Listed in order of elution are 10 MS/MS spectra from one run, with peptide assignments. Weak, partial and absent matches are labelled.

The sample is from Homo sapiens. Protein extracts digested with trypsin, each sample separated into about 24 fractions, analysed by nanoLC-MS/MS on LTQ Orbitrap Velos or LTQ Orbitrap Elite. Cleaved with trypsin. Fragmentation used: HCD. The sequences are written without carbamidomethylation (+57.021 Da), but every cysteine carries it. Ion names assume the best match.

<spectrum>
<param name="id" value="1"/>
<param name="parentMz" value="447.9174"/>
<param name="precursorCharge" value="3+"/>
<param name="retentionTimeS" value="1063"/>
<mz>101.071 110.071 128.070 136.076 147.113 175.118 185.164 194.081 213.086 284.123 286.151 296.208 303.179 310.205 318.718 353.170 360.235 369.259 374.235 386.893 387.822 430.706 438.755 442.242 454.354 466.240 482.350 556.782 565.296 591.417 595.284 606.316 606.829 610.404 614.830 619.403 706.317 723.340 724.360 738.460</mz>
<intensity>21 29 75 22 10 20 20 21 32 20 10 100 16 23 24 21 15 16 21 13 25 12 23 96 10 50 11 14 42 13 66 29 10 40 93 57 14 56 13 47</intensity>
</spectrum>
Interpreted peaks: {"y1 +R": 175.12, "y2 +Q": 303.18, "y3 +Y": 466.24, "y4 +E": 595.28, "y5 +Q": 723.34, "y6^2+ +H": 430.71, "y8^2+ +RL": 565.30, "y9^2+ +V": 614.83, "b3 +LVR": 369.26, "b4 +L": 482.35, "b5 +H": 619.40, "b5^2+": 310.21, "b6^2+ +Q": 374.24, "b7^2+ +E": 438.76, "y2-NH3": 286.15, "y5-NH3": 706.32, "y5-H2O^2+": 353.17, "y8-NH3^2+": 556.78, "y9-NH3^2+": 606.32, "a2": 185.16, "p-NH3^3+": 442.24, "Imm-Q": 101.07, "Imm-H": 110.07, "Imm-Y": 136.08}
Match: LVRLHQEYQR
Match confidence: confident, 99%
Chemical formula: C59H96N20O16
Error: -0.7 ppm
Precursor neutral mass: 1340.730 Da

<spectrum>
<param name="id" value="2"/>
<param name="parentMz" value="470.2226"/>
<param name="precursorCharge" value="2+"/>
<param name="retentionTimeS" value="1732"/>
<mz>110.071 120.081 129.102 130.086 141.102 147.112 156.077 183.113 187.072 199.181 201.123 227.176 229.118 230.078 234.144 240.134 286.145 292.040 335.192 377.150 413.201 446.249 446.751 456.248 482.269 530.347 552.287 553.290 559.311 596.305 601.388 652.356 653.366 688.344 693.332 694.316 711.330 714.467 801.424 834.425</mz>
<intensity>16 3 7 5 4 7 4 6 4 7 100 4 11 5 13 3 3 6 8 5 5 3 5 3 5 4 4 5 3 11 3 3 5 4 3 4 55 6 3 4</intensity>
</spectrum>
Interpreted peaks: {"y1 +K": 147.11, "y2 +S": 234.14, "y3 +T": 335.19, "y5 +NF": 596.31, "y6 +D": 711.33, "b2 +DL": 229.12, "y1-H2O": 129.10, "y1-NH3": 130.09, "a2": 201.12, "int. DN": 230.08, "Imm-F": 120.08}
Match: DLDNFTSK
Match confidence: confident, 99%
Chemical formula: C40H62N10O16
Error: -4.1 ppm
Precursor neutral mass: 938.431 Da

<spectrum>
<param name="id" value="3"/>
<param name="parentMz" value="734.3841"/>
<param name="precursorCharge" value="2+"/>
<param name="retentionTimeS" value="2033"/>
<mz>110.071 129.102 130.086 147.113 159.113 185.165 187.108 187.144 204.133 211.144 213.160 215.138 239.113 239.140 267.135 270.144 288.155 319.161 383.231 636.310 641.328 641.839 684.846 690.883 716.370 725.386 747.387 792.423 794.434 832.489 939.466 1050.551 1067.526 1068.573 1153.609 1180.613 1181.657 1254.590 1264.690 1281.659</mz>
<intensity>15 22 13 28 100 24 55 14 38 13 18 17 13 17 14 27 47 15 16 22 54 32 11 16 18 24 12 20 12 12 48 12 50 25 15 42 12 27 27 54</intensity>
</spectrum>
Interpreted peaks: {"y1 +K": 147.11, "y2 +G": 204.13, "y3 +D": 319.16, "y8": 939.47, "y9 +Q": 1067.53, "y10 +L": 1180.61, "y11 +T": 1281.66, "y11^2+": 641.33, "b2 +SV": 187.11, "b3 +T": 288.16, "y1-H2O": 129.10, "y1-NH3": 130.09, "b3-H2O": 270.14, "b4-H2O": 383.23, "a2": 159.11, "int. TL-CO": 187.14, "int. TL": 215.14}
Match: SVTLQFRPGYDGK
Match confidence: confident, 99%
Chemical formula: C66H102N18O20
Error: +1.3 ppm
Precursor neutral mass: 1466.754 Da

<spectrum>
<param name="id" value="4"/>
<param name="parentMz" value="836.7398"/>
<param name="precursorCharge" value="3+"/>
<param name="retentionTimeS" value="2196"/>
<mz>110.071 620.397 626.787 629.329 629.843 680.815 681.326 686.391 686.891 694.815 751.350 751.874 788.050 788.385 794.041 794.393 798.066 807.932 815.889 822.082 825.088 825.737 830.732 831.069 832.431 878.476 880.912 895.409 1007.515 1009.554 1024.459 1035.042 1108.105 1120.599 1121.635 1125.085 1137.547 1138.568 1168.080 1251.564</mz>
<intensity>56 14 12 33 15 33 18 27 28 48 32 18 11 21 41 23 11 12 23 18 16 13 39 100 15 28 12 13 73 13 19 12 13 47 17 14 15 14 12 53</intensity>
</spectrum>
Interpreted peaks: {"y5": 620.40, "y7 +EE": 878.48, "y8 +E": 1007.52, "y9 +L": 1120.60, "y10^2+ +H": 629.33, "b11": 1251.56, "b12^2+ +H": 694.82, "b13^2+ +L": 751.35, "b14^2+ +E": 815.89, "p-H2O^3+": 830.73, "p-NH3^3+": 831.07, "Imm-H": 110.07}
Match: TSAYSRNDELNHLEEEGRFLK
Match confidence: probable, 90%
Chemical formula: C107H166N32O38
Error: -2.6 ppm
Precursor neutral mass: 2507.198 Da

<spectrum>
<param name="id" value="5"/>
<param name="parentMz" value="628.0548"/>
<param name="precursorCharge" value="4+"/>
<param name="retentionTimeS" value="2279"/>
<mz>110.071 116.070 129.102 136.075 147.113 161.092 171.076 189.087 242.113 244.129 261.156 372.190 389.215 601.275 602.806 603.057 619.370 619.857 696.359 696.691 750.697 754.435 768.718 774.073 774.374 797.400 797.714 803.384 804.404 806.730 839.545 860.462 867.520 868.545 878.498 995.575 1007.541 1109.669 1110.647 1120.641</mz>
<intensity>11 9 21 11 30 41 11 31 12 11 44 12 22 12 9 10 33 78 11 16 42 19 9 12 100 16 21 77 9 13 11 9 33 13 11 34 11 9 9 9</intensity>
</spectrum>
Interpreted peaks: {"y1 +K": 147.11, "y18^3+": 750.70, "y19^3+ +A": 774.37, "y20^3+ +S": 803.38, "b2 +TS": 189.09, "y1-H2O": 129.10, "y7-H2O": 860.46, "b2-H2O": 171.08, "b3-H2O": 242.11, "a2": 161.09, "Imm-H": 110.07, "Imm-Y": 136.08}
Match: TSAYSRNDELN(+0.98)HLEEEGRFLK
Match confidence: unlikely, 30%
Also possible: TSAYSRN(+0.98)DELNHLEEEGRFLK, unlikely, 25%
Same sequence; the site is what is uncertain.
Precursor neutral mass: 2508.190 Da

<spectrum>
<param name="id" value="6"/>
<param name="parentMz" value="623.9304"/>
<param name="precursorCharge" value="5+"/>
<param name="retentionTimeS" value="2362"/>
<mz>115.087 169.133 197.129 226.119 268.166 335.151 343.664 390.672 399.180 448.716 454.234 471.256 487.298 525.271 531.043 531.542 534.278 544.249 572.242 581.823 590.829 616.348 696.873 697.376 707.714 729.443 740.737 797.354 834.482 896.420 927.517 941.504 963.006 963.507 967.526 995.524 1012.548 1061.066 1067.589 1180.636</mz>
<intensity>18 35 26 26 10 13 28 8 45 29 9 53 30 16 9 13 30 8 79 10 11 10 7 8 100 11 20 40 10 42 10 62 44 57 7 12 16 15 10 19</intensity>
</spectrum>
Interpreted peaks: {"y4": 487.30, "y8": 941.50, "y8^2+": 471.26, "y17^2+": 963.01, "y18^2+ +V": 1012.55, "y19^2+ +P": 1061.07, "y19^3+": 707.71, "y20^3+ +V": 740.74, "b5": 572.24, "b6^2+ +P": 335.15, "b7 +Q": 797.35, "b7^2+": 399.18, "b8 +V": 896.42, "b8^2+": 448.72, "a5": 544.25, "int. VP-CO": 169.13, "int. VP": 197.13, "int. QP": 226.12, "int. PVA": 268.17, "y17^2+ 13C": 963.51}
Match: DRDGQPQVVPVAADQREVTIPDLEPSRK
Match confidence: probable, 90%
Chemical formula: C132H219N41O46
Error: +3.2 ppm
Precursor neutral mass: 3114.616 Da

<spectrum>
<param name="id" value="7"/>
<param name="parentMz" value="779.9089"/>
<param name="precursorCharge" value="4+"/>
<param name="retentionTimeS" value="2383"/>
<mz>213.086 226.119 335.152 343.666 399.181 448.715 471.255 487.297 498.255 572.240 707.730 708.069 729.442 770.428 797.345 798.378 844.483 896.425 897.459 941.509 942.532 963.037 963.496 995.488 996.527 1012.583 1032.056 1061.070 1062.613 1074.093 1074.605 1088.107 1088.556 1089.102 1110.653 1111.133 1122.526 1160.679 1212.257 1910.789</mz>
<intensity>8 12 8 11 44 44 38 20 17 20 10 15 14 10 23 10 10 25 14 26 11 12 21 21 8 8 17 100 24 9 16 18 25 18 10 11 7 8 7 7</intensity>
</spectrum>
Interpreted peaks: {"y4": 487.30, "y8": 941.51, "y8^2+": 471.26, "y13^2+": 770.43, "y19^2+": 1061.07, "b5": 572.24, "b6^2+ +P": 335.15, "b7 +Q": 797.35, "b7^2+": 399.18, "b8 +V": 896.43, "b8^2+": 448.72, "b9 +V": 995.49, "b9^2+": 498.26, "int. PD": 213.09, "int. QP": 226.12}
Match: DRDGQPQVVPVAADQREVTIPDLEPSRK at M+1
Match confidence: probable, 90%
Chemical formula: C132H219N41O46
Precursor neutral mass: 3115.606 Da (M+1 peak)

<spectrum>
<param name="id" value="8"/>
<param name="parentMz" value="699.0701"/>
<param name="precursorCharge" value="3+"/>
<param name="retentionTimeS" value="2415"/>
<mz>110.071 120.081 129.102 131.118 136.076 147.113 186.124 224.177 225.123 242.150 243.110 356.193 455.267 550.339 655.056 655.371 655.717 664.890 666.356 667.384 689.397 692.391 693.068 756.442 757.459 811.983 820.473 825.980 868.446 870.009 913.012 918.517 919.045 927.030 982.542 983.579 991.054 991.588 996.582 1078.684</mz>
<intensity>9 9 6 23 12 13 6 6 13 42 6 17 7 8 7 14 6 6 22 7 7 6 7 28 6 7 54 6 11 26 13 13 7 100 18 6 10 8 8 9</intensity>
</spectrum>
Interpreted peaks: {"y1 +K": 147.11, "y12^2+": 756.44, "y13^2+ +Q": 820.47, "y14^2+ +V": 870.01, "y15^2+ +N": 927.03, "y16^2+ +Q": 991.05, "b2 +LQ": 242.15, "b3 +N": 356.19, "b4 +V": 455.27, "y1-H2O": 129.10, "y15-NH3^2+": 918.52, "y16-NH3^2+": 982.54, "b2-NH3": 225.12, "p-NH3^3+": 693.07, "int. QN": 243.11, "Imm-H": 110.07, "Imm-Y": 136.08}
Match: LQNVQIALDYLRHRQVK at M+1
Match confidence: probable, 90%
Chemical formula: C93H156N30O25
Precursor neutral mass: 2094.188 Da (M+1 peak)

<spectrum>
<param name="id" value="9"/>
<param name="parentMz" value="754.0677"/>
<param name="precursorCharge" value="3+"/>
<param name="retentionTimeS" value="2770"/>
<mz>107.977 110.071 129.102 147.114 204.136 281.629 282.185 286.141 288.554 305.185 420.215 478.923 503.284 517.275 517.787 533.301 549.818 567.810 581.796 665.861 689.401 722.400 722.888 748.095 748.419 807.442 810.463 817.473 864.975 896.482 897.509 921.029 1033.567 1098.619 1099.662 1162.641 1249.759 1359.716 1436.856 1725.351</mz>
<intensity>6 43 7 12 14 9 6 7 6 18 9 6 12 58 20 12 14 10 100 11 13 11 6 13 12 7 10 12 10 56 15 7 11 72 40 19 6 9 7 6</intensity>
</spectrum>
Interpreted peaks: {"y1 +K": 147.11, "y2 +G": 204.14, "y3 +T": 305.19, "y4 +D": 420.22, "y5 +L": 533.30, "y7 +GV": 689.40, "y11": 1098.62, "y11^2+": 549.82, "b8": 896.48, "b9 +H": 1033.57, "b9^2+": 517.28, "b10^2+ +E": 581.80, "b13^2+ +PAI": 722.40, "y1-H2O": 129.10, "b7-H2O": 807.44, "int. PAI": 282.19, "Imm-H": 110.07}
Match: (+42.01)-RLEAELAAHEPAIQGVLDTGK
Match confidence: probable, 90%
Chemical formula: C98H162N28O33
Error: -2.1 ppm
Precursor neutral mass: 2259.181 Da

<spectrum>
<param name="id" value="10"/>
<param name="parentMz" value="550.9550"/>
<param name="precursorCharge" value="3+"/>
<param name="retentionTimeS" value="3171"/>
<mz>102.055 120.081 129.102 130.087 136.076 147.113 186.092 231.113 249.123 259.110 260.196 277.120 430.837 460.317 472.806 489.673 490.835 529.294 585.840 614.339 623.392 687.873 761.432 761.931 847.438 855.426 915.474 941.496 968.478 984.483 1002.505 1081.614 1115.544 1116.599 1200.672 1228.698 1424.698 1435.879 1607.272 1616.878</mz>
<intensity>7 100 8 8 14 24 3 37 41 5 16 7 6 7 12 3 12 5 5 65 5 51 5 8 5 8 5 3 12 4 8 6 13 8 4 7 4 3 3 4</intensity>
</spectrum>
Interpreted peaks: {"y1 +K": 147.11, "y2 +I": 260.20, "y4 +SL": 460.32, "y8^2+": 529.29, "y9^2+ +L": 585.84, "y10^2+ +G": 614.34, "y11^2+ +F": 687.87, "b2 +EF": 277.12, "y1-H2O": 129.10, "y1-NH3": 130.09, "b2-H2O": 259.11, "a1": 102.06, "a2": 249.12, "Imm-F": 120.08, "Imm-Y": 136.08}
Match: EFFGLRDYYSLIK
Match confidence: confident, 99%
Chemical formula: C80H115N17O21
Error: -1.3 ppm
Precursor neutral mass: 1649.843 Da